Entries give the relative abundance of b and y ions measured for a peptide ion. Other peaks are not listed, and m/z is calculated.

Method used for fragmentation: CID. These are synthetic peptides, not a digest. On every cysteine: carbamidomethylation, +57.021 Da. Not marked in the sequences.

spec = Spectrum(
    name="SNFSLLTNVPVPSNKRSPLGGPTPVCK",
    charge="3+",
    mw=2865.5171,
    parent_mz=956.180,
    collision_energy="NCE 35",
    Mz=np.array([307.143, 349.151, 436.183, 503.265, 513.276, 549.267, 634.843, 662.351, 701.365, 755.912, 758.387, 763.398, 799.428, 815.408, 847.954, 877.441, 897.488, 921.497, 928.492, 946.015, 976.510, 995.549, 1025.545, 1026.565, 1052.570, 1055.076, 1103.094, 1112.577, 1159.636, 1172.631, 1182.637, 1216.178, 1259.694, 1268.678, 1269.684, 1280.698, 1333.228, 1360.713, 1390.250]),
    rel=np.array([1, 2, 2, 5, 2, 3, 1, 4, 1, 1, 2, 3, 1, 3, 45, 4, 3, 3, 2, 100, 11, 26, 3, 2, 39, 1, 85, 3, 60, 2, 5, 14, 19, 1, 1, 6, 5, 2, 1]),
    ion=["y(2)", "b(3)", "b(4)", "y(4)", "y(10)^2", "b(5)", "y(12)^2", "b(6)", "y(6)", "y(14)^2", "y(7)", "b(7)", "y(15)^2", "y(8)", "y(16)^2", "b(8)", "y(17)^2", "b(17)^2", "y(9)", "y(18)^2", "b(9)", "y(19)^2", "y(10)", "b(19)^2", "y(20)^2", "b(20)^2", "y(21)^2", "y(11)", "y(22)^2", "b(11)", "b(23)^2", "y(23)^2", "y(24)^2", "y(12)", "b(12)", "b(25)^2", "y(25)^2", "b(26)^2", "y(26)^2"]
)

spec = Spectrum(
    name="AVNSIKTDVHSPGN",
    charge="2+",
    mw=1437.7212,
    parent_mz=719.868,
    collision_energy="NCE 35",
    Mz=np.array([285.156, 287.135, 372.188, 374.167, 477.736, 485.272, 511.226, 533.288, 534.278, 576.804, 577.794, 610.294, 613.367, 625.330, 634.815, 653.841, 684.349, 826.369, 829.441, 928.510, 954.464, 1065.569, 1067.548, 1152.601, 1154.580, 1268.623]),
    rel=np.array([2, 43, 5, 24, 1, 6, 10, 6, 2, 25, 4, 32, 1, 9, 20, 14, 2, 14, 59, 15, 30, 46, 6, 100, 6, 2]),
    ion=["b(3)", "y(3)", "b(4)", "y(4)", "y(9)^2", "b(5)", "y(5)", "b(10)^2", "y(10)^2", "b(11)^2", "y(11)^2", "y(6)", "b(6)", "b(12)^2", "y(12)^2", "b(13)^2", "y(13)^2", "y(8)", "b(8)", "b(9)", "y(9)", "b(10)", "y(10)", "b(11)", "y(11)", "y(12)"]
)

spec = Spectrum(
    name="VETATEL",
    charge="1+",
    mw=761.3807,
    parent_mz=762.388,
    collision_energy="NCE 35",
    Mz=np.array([229.118, 330.166, 362.192, 401.203, 433.229, 502.251, 534.277, 631.293]),
    rel=np.array([2, 7, 8, 8, 4, 25, 30, 100]),
    ion=["b(2)", "b(3)", "y(3)", "b(4)", "y(4)", "b(5)", "y(5)", "b(6)"]
)

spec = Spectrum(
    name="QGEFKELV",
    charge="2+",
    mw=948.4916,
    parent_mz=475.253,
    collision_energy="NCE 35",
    Mz=np.array([186.087, 231.170, 315.130, 360.213, 382.713, 411.224, 416.714, 462.198, 488.308, 590.293, 635.376, 719.336, 764.419, 821.440, 832.420]),
    rel=np.array([8, 24, 22, 19, 5, 8, 100, 11, 92, 5, 59, 8, 16, 8, 49]),
    ion=["b(2)", "y(2)", "b(3)", "y(3)", "y(6)^2", "y(7)^2", "b(7)^2", "b(4)", "y(4)", "b(5)", "y(5)", "b(6)", "y(6)", "y(7)", "b(7)"]
)